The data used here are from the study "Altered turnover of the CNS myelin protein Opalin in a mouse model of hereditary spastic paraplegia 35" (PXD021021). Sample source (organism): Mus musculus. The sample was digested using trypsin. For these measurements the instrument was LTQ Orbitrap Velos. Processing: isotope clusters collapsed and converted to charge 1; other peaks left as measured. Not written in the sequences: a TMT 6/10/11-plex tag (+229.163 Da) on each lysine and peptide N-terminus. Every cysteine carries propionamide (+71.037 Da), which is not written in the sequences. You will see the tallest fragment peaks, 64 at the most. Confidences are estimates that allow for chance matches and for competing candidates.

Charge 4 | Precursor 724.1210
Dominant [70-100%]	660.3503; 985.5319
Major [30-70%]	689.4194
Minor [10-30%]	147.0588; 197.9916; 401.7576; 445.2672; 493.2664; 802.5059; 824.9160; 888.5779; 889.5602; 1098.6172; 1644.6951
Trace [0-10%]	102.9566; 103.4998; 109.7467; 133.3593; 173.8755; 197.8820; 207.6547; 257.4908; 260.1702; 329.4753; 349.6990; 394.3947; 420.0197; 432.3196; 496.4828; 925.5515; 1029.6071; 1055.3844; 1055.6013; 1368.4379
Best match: QLFALSCAAEEQGM(ox)LPEDLSGVIR
How sure: 60%
Annotation:
m/z 493.2664: y9++
m/z 689.4194: b4+
m/z 802.5059: b5+
m/z 985.5319: y9+
m/z 1098.6172: y10+